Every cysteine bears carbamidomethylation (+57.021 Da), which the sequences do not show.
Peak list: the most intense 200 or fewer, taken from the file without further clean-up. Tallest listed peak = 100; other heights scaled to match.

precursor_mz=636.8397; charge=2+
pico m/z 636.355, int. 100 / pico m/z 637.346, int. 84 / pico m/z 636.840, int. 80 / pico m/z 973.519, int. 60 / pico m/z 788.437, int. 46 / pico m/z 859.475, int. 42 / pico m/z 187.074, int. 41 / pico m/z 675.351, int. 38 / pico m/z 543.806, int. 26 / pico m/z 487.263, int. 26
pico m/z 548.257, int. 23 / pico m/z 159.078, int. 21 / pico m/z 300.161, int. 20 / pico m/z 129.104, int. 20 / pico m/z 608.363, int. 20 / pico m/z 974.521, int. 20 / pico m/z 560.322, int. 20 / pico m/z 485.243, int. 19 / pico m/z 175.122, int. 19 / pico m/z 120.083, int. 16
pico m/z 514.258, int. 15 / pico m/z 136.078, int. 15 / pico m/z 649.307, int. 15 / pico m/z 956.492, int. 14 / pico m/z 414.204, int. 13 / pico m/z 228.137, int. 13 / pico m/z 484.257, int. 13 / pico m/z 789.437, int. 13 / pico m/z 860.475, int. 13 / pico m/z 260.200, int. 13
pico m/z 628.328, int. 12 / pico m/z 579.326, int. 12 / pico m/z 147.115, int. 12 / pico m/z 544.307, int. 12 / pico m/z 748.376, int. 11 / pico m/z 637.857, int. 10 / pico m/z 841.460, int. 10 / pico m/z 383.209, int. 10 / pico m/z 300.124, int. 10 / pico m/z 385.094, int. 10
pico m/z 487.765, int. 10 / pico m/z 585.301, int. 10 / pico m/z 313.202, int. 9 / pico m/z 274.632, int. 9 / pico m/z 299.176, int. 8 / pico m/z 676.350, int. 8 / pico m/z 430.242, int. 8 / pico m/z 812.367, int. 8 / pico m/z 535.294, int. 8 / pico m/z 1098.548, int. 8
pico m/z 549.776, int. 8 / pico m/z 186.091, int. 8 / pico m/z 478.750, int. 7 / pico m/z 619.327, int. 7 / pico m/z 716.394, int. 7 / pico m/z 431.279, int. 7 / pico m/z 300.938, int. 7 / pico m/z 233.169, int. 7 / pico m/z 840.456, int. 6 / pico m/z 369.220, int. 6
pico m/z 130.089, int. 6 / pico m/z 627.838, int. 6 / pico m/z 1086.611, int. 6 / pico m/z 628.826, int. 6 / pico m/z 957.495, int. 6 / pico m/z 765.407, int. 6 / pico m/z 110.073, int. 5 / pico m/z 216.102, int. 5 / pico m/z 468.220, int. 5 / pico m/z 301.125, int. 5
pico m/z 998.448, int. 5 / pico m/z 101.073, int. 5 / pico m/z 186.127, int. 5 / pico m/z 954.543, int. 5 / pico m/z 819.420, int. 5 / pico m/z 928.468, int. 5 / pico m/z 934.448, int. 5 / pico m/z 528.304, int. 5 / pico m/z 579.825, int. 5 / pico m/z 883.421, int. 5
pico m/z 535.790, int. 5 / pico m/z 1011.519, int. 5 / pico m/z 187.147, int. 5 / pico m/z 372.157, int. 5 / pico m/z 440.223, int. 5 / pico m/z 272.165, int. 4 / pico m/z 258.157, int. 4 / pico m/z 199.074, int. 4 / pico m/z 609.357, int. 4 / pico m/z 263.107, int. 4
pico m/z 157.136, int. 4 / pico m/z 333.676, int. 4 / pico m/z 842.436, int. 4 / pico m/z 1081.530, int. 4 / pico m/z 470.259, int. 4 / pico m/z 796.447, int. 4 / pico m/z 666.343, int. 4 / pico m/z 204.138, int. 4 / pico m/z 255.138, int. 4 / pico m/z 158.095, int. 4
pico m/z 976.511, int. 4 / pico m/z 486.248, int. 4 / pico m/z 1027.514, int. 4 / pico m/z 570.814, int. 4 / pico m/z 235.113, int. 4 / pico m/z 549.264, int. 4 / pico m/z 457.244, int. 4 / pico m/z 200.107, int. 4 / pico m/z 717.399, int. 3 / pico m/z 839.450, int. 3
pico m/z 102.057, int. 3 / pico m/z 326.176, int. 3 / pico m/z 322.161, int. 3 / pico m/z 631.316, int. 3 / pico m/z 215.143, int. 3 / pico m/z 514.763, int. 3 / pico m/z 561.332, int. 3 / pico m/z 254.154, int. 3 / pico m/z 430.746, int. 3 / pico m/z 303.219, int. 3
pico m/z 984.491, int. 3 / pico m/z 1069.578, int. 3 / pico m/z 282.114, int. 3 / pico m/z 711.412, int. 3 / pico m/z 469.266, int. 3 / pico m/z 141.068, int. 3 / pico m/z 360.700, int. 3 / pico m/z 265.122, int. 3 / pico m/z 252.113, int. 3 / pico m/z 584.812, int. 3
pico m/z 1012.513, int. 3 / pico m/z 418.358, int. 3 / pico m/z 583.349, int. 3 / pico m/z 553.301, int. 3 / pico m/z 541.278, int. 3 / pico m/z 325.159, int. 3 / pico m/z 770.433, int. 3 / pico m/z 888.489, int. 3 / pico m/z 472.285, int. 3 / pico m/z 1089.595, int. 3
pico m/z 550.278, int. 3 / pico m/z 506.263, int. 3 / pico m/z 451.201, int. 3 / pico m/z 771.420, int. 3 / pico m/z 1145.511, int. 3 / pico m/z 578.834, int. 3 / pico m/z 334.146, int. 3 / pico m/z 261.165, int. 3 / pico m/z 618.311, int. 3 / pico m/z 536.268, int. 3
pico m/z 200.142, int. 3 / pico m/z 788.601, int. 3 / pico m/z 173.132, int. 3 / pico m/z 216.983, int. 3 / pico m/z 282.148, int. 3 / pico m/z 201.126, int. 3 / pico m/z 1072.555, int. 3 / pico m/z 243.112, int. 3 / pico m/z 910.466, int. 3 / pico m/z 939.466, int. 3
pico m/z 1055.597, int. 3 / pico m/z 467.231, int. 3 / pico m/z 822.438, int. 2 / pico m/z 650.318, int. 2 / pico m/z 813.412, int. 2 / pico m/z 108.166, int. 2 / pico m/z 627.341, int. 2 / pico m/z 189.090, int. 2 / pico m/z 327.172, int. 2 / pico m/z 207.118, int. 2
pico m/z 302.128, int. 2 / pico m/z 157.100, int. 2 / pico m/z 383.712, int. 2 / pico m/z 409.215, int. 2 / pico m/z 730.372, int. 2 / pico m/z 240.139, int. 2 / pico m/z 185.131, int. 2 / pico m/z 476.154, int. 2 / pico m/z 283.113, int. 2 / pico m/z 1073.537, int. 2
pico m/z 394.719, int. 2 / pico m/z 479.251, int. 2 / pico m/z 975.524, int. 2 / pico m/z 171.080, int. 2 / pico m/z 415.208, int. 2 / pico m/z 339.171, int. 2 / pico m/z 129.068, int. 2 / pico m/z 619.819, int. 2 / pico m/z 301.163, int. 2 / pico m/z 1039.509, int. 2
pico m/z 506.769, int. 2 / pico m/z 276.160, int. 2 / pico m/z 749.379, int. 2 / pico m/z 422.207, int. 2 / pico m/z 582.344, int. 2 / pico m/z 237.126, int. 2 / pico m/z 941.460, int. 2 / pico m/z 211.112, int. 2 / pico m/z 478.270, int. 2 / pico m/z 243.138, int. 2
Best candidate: DALNALDEQKR
Confidence: confident, 99%
Cleavages seen: 10 of 10 | Protein match: 3D domain-containing protein (RAK27_02780, A0AAW9JVB1) | Species: Carnobacterium maltaromaticum | Order not fixed by the main ion series: none
What each peak is: parent 2+ 13C 637.346 | parent 2+ 636.840 | y8 973.519 | y6 788.437 | y7 859.475 | b2 187.074 | y5 675.351 | y9 2+ 543.806 | y8 2+ 487.263 | a2 159.078 | b3 300.161 | y8 13C 974.521 | y4 560.322 | b5 485.243 | y1 175.122 | y8-NH3 956.492 | b4 414.204 | internal LN 228.137 | y6 13C 789.437 | y7 13C 860.475 | parent-NH3 2+ 628.328 | y10 2+ 579.326 | y9 2+ 13C 544.307 | y7-H2O 841.460 | y8 2+ 13C 487.765 | internal ALN 299.176 | y5 13C 676.350 | y7 2+ 430.242 | y9-NH3 2+ 535.294 | b10 1098.548 | internal NA 186.091 | y8-NH3 2+ 478.750 | y3 431.279 | parent-H2O 2+ 627.838 | y9 1086.611 | parent-NH3 2+ 13C 628.826 | y8-NH3 13C 957.495 | b5-NH3 468.220 | imm Q 101.073 | y10 2+ 13C 579.825 | a3 272.165 | internal AL-CO 157.136 | b10-NH3 1081.530 | y1-NH3 158.095 | b5 13C 486.248 | y10-NH3 2+ 570.814 | a5 457.244 | imm E 102.057 | y7 2+ 13C 430.746 | y2 303.219 | y9-NH3 1069.578 | y6-H2O 770.433 | internal LN-CO 200.142 | b3-H2O 282.148 | b5-H2O 467.231 | internal AL 185.131 | y6 2+ 394.719 | y8-NH3 2+ 13C 479.251 | y8 13C2 975.524 | b4 13C 415.208 | b3 13C 301.163
Another precursor seems to contribute: KTHNQGVFDAYTPEM[+15.9949]R [z=3] - y2 322.161 | y3 451.201 | y4 548.257 | y5 649.307 | b6 666.343 | b7 765.407 | y6 812.367 | b9 1027.514 | y9 1145.511

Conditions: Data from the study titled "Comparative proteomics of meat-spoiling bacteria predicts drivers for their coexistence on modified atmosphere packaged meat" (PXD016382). Experimental condition: material: bacterial cells; medium: meat simulation medium; time: exponential growth phase. Proteolytic enzyme: trypsin. The mass spectrometer used was Q Exactive HF-X, with HCD as the fragmentation method.